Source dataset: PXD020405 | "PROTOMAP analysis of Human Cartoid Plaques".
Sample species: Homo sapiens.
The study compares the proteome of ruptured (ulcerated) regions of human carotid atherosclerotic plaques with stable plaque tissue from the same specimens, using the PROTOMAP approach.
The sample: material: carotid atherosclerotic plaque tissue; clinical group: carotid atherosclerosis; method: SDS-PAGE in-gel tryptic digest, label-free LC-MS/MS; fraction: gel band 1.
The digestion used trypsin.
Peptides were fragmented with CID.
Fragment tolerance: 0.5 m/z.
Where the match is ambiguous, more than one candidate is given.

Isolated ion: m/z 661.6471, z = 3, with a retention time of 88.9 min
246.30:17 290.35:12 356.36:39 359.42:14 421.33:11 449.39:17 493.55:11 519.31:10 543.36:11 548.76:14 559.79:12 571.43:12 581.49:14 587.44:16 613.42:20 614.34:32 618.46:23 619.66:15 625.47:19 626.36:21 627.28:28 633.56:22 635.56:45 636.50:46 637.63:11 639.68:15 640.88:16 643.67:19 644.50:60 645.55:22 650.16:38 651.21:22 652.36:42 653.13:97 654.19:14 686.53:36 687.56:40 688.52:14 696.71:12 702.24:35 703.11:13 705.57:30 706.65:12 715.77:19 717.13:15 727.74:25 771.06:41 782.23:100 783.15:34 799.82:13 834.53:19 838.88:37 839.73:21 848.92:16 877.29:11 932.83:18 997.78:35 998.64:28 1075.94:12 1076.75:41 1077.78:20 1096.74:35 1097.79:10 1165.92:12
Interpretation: GSYLC[Carbamidomethyl]TC[Carbamidomethyl]RPGLMLDPSR
Confidence: high
PTMs: carbamidomethylation on C5 and carbamidomethylation on C7
Chemical formula: C82H135N25O26S3
Bond coverage: 7 of 16
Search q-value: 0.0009
Observed mass: 1981.919 Da
Stretches of unproven order: G1-Y3, T6-C7, P9-L11, L13-R17
Fragment annotation: 587.44 y5, 493.55 y9++, 571.43 y10++, 702.24 y12++, 782.23 y13++, 838.88 y14++, 421.33 b4, 633.56 b11++